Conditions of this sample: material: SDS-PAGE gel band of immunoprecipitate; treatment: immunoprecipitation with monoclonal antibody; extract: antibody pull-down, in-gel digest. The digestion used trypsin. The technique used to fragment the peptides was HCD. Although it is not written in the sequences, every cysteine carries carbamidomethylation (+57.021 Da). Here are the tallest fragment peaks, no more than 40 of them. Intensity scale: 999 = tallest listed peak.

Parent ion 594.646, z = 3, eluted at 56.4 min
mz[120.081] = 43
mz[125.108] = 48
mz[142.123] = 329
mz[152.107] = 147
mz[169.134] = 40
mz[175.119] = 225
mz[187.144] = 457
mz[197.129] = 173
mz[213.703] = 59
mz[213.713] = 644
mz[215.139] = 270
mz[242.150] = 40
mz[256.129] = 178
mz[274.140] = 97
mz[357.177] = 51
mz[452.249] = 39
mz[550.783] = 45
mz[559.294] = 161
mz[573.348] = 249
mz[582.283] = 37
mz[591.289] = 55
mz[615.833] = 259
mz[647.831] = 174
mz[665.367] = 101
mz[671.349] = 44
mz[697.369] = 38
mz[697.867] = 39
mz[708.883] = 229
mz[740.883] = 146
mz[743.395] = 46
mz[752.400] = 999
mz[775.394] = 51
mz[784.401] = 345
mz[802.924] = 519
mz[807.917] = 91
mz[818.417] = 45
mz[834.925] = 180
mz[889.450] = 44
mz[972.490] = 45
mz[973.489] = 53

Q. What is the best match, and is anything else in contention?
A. LTSSVLQM(ox)AFDELRR [99%]

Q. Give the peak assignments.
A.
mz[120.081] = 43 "imm. F"
mz[125.108] = 48 "?"
mz[142.123] = 329 "?"
mz[152.107] = 147 "?"
mz[169.134] = 40 "?"
mz[175.119] = 225 "y1"
mz[187.144] = 457 "a2"
mz[197.129] = 173 "b2-H2O"
mz[213.703] = 59 "?"
mz[213.713] = 644 "?"
mz[215.139] = 270 "b2"
mz[242.150] = 40 "?"
mz[256.129] = 178 "internal SSV-H2O"
mz[274.140] = 97 "internal SSV"
mz[357.177] = 51 "?"
mz[452.249] = 39 "?"
mz[550.783] = 45 "?"
mz[559.294] = 161 "y9-CH4SO 2+"
mz[573.348] = 249 "y4"
mz[582.283] = 37 "y9-H2O 2+"
mz[591.289] = 55 "y9 2+"
mz[615.833] = 259 "y10-CH4SO 2+"
mz[647.831] = 174 "y10 2+"
mz[665.367] = 101 "y11-CH4SO 2+"
mz[671.349] = 44 "y5-NH3"
mz[697.369] = 38 "y11 2+"
mz[697.867] = 39 "y11 2+ iso1"
mz[708.883] = 229 "y12-CH4SO 2+"
mz[740.883] = 146 "y12 2+"
mz[743.395] = 46 "?"
mz[752.400] = 999 "y13-CH4SO 2+"
mz[775.394] = 51 "y13-H2O 2+"
mz[784.401] = 345 "y13 2+"
mz[802.924] = 519 "y14-CH4SO 2+"
mz[807.917] = 91 "?"
mz[818.417] = 45 "y6-NH3"
mz[834.925] = 180 "y14 2+"
mz[889.450] = 44 "y7-NH3"
mz[972.490] = 45 "?"
mz[973.489] = 53 "?"

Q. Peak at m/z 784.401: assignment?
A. Ion: y13 2+. m/z: 784.401. Corresponds to the last 13 residues (SSVLQMAFDELRR), charge 2+.

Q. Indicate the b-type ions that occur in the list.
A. b2.

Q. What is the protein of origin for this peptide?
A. A-kinase anchor protein 11 (AKAP11, Q9UKA4, Homo sapiens), residues 587 to 601.